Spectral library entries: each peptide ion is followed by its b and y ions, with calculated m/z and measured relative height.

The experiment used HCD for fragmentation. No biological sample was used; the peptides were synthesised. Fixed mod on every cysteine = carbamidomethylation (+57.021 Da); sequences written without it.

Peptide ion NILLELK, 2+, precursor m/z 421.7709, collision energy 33
'147.11' '100' "y1"
'228.13' '47' "b2"
'260.20' '41' "y2"
'341.22' '43' "b3"
'389.24' '42' "y3"
'454.30' '6' "b4"
'502.32' '19' "y4"
'615.41' '18' "y5"

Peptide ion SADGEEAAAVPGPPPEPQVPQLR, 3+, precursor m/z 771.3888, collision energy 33
'159.08' '5' "b2"
'175.12' '19' "y1"
'257.16' '4' "y4++"
'274.10' '6' "b3"
'419.25' '20' "y7++"
'460.17' '5' "b5"
'513.31' '39' "y4"
'580.82' '87' "y10++"
'589.21' '6' "b6"
'612.38' '11' "y5"
'629.35' '92' "y11++"
'657.86' '7' "y12++"
'660.25' '9' "b7"
'706.39' '36' "y13++"
'731.28' '18' "b8"
'740.44' '8' "y6"
'755.92' '8' "y14++"
'802.32' '23' "b9"
'837.49' '92' "y7"
'901.39' '20' "b10"
'966.54' '10' "y8"
'1055.46' '10' "b12"
'1063.59' '90' "y9"
'1160.64' '100' "y10"
'1257.69' '8' "y11"
'1314.72' '12' "y12"
'1411.77' '19' "y13"

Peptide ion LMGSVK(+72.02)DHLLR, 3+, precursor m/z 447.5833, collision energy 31
'175.12' '76' "y1"
'245.13' '16' "b2"
'269.68' '4' "y4++"
'288.20' '38' "y2"
'327.19' '1' "y5++"
'389.19' '1' "b4"
'401.29' '14' "y3"
'427.25' '14' "y6++"
'476.78' '11' "y7++"
'520.30' '17' "y8++"
'538.35' '29' "y4"
'548.81' '100' "y9++"
'614.33' '44' "y10++"
'653.37' '45' "y5"
'688.37' '5' "b6"
'853.49' '40' "y6"
'952.56' '5' "y7"
'1039.59' '3' "y8"
'1053.54' '1' "b9"
'1096.61' '4' "y9"